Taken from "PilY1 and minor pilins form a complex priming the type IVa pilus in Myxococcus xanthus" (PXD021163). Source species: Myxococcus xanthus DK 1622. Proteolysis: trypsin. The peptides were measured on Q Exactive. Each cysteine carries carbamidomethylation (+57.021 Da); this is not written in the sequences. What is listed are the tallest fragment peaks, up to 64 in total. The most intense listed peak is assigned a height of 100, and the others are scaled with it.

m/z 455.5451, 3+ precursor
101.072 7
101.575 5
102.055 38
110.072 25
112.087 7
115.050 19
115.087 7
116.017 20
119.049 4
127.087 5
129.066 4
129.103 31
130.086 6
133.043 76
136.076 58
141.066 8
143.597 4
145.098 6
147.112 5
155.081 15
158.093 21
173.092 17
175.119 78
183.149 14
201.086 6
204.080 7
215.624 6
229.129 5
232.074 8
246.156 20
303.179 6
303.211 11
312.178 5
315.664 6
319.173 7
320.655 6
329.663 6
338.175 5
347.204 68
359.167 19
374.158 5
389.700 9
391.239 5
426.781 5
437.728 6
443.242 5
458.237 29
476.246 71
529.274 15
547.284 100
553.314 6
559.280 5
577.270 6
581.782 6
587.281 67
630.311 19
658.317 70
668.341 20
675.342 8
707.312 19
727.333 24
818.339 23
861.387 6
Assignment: SDRVEACAETAR, firm
PTMs: only the fixed ones
Calculated mass: 1363.6150 Da
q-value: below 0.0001
Order not fixed by the main ion series: S1-D2
Marked peaks: Imm-E at 102.055, Imm-R-17 at 112.087, Imm-C(cam) at 133.043, int TA-28 at 145.098, int TA-18 at 155.081, y(1)-17 at 158.093, int TA at 173.092, y(1) at 175.119, int EA at 201.086, int AC-28 at 204.080, y(2)-17 at 229.129, int AC at 232.074, y(2) at 246.156, b(6)-18^2 at 320.655, b(6)^2 at 329.663, y(3) at 347.204, b(3) at 359.167, b(4) at 458.237, y(4) at 476.246, y(5)-18 at 529.274, y(5) at 547.284, a(5) at 559.280, y(10)^2 at 581.782, b(5) at 587.281, b(6) at 658.317, y(6) at 707.312, b(7) at 818.339